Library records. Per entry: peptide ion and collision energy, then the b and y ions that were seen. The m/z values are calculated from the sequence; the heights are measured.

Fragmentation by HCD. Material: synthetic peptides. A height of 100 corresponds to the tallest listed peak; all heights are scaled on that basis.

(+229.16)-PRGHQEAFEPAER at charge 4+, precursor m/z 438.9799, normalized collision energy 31
175.12 (Intensität 21) [y1]
236.63 (Intensität 26) [y4++]
269.16 (Intensität 5) [b5+++]
304.16 (Intensität 7) [y2]
312.17 (Intensität 18) [b6+++]
335.85 (Intensität 13) [b7+++]
339.21 (Intensität 11) [b4++]
375.20 (Intensität 22) [y3]
403.24 (Intensität 14) [b5++]
467.76 (Intensität 59) [b6++]
472.25 (Intensität 84) [y4]
503.28 (Intensität 100) [b7++]
576.81 (Intensität 38) [b8++]
601.29 (Intensität 6) [y5]
641.33 (Intensität 14) [b9++]
677.40 (Intensität 2) [b4]
748.36 (Intensität 4) [y6]
1005.54 (Intensität 2) [b7]

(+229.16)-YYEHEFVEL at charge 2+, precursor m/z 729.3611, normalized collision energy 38
132.10 (Intensität 1) [y1]
393.23 (Intensität 4) [b1]
411.70 (Intensität 81) [b4++]
476.22 (Intensität 100) [b5++]
549.76 (Intensität 25) [b6++]
556.30 (Intensität 6) [b2]
599.29 (Intensität 3) [b7++]
663.81 (Intensität 1) [b8++]
685.34 (Intensität 44) [b3]
822.40 (Intensität 10) [b4]
951.44 (Intensität 6) [b5]
1098.51 (Intensität 2) [b6]

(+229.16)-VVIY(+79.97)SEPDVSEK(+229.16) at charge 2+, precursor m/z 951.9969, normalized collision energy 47
329.24 (Intensität 100) [b1]
376.28 (Intensität 24) [y1]
428.31 (Intensität 67) [b2]
505.32 (Intensität 7) [y2]
541.39 (Intensität 21) [b3]
592.35 (Intensität 15) [y3]
691.42 (Intensität 11) [y4]
784.42 (Intensität 5) [b4]
806.45 (Intensität 1) [y5]
871.45 (Intensität 2) [b5]
903.50 (Intensität 9) [y6]
1000.50 (Intensität 1) [b6]
1119.57 (Intensität 1) [y8]

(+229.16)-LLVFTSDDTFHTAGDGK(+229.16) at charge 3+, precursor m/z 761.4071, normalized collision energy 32
343.25 (Intensität 21) [b1]
376.28 (Intensität 7) [y1]
433.30 (Intensität 66) [y2]
456.34 (Intensität 22) [b2]
457.75 (Intensität 48) [y7++]
531.28 (Intensität 8) [y8++]
548.32 (Intensität 14) [y3]
555.41 (Intensität 32) [b3]
581.81 (Intensität 10) [y9++]
605.35 (Intensität 68) [y4]
639.32 (Intensität 9) [y10++]
676.38 (Intensität 91) [y5]
696.83 (Intensität 1) [y11++]
702.48 (Intensität 22) [b4]
753.40 (Intensität 36) [b11++]
777.43 (Intensität 100) [y6]
803.52 (Intensität 13) [b5]
803.92 (Intensität 32) [b12++]
839.44 (Intensität 8) [b13++]
864.41 (Intensität 7) [y14++]
867.95 (Intensität 5) [b14++]
890.55 (Intensität 5) [b6]
913.94 (Intensität 5) [y15++]
914.49 (Intensität 24) [y7]
925.46 (Intensität 10) [b15++]
953.97 (Intensität 1) [b16++]
970.48 (Intensität 5) [y16++]
1005.58 (Intensität 14) [b7]
1061.56 (Intensität 4) [y8]
1120.61 (Intensität 22) [b8]
1221.66 (Intensität 22) [b9]
1368.72 (Intensität 27) [b10]

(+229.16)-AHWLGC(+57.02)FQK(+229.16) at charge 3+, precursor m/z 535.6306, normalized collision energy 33
219.64 (Intensität 2) [b2++]
252.67 (Intensität 2) [y2++]
301.21 (Intensität 8) [b1]
312.68 (Intensität 63) [b3++]
326.21 (Intensität 5) [y3++]
369.22 (Intensität 22) [b4++]
376.28 (Intensität 54) [y1]
397.73 (Intensität 26) [b5++]
438.27 (Intensität 100) [b2]
477.74 (Intensität 19) [b6++]
491.27 (Intensität 4) [y6++]
504.33 (Intensität 53) [y2]
551.28 (Intensität 4) [b7++]
615.31 (Intensität 2) [b8++]
624.35 (Intensität 27) [b3]
651.40 (Intensität 41) [y3]
737.43 (Intensität 10) [b4]
794.45 (Intensität 15) [b5]
811.43 (Intensität 15) [y4]
868.45 (Intensität 57) [y5]
954.48 (Intensität 4) [b6]
981.54 (Intensität 6) [y6]
1101.55 (Intensität 2) [b7]

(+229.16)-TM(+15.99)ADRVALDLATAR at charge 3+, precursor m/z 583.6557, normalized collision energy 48
175.12 (Intensität 100) [y1]
246.16 (Intensität 14) [y2]
331.22 (Intensität 21) [b1]
347.20 (Intensität 10) [y3]
410.71 (Intensität 2) [b5++]
418.24 (Intensität 18) [y4]
478.25 (Intensität 6) [b2]
495.77 (Intensität 1) [b7++]
531.32 (Intensität 85) [y5]
543.32 (Intensität 25) [y10++]
549.29 (Intensität 3) [b3]
552.31 (Intensität 1) [b8++]
600.84 (Intensität 3) [y11++]
609.82 (Intensität 10) [b9++]
636.36 (Intensität 4) [y12++]
646.35 (Intensität 20) [y6]
666.36 (Intensität 2) [b10++]
759.44 (Intensität 14) [y7]
830.47 (Intensität 26) [y8]
929.54 (Intensität 13) [y9]

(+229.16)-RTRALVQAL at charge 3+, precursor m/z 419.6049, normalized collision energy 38
132.10 (Intensität 60) [y1]
193.64 (Intensität 2) [b1++]
203.14 (Intensität 17) [y2]
322.21 (Intensität 7) [b3++]
357.73 (Intensität 16) [b4++]
386.27 (Intensität 2) [b1]
414.27 (Intensität 59) [b5++]
463.81 (Intensität 87) [b6++]
527.84 (Intensität 100) [b7++]
563.36 (Intensität 5) [b8++]
827.54 (Intensität 3) [b5]
926.61 (Intensität 3) [b6]
1054.67 (Intensität 1) [b7]